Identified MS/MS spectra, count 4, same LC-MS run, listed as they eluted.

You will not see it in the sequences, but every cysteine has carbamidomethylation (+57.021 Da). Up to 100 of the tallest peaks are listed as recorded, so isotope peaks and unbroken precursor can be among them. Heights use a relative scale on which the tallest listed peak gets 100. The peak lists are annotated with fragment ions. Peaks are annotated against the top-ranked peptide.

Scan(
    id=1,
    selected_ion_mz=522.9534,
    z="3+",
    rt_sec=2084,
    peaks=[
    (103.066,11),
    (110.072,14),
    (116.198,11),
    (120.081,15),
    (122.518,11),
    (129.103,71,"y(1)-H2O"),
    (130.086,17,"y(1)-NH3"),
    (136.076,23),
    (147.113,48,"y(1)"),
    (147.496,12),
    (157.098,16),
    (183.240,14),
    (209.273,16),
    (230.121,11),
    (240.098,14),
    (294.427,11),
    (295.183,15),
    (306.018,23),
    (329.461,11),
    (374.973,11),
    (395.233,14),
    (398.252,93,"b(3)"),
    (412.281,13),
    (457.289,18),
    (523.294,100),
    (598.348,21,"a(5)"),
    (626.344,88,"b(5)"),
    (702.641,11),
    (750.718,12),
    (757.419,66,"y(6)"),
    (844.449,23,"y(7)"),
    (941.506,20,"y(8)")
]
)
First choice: QRLPMPSPERLDK [0.90]

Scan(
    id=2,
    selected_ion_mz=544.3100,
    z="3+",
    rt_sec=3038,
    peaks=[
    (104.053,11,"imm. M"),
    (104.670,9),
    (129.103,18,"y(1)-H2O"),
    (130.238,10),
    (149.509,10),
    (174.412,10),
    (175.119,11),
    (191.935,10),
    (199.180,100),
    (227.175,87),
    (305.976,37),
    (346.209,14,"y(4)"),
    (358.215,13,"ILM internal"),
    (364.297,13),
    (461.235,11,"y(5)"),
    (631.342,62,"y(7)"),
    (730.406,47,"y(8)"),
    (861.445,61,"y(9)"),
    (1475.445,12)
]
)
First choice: KQMRILMVGLDAAGK [0.90]

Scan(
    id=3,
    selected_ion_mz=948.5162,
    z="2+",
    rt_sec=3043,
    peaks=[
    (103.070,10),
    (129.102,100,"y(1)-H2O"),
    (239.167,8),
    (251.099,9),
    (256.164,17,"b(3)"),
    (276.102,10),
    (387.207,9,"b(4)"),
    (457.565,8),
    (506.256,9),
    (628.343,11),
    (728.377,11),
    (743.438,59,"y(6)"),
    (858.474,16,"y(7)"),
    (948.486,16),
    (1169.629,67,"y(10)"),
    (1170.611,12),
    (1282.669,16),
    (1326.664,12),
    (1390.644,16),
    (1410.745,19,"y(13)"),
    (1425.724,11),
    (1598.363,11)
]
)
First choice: VVGMVGALPVDDPTLREK [0.90]

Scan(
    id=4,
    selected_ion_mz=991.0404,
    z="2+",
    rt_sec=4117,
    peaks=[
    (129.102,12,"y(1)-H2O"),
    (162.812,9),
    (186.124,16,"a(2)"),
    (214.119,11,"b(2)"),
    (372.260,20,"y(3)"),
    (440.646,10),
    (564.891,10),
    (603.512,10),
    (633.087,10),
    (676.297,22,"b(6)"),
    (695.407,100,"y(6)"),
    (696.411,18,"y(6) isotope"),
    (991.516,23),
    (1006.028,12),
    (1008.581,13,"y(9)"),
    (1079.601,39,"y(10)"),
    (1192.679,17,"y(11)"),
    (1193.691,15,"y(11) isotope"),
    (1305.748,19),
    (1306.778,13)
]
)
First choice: NVFDEAILAALEPPEPKK [0.90]

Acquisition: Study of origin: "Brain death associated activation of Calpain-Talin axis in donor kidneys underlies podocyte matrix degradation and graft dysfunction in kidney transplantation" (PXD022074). The specimen is from Homo sapiens. Experimental condition: run type: fraction series; material: kidney cortex biopsy, pooled; fraction: gel slice 20. The peptides come from proteins digested with trypsin. Acquisition was done on Q Exactive HF.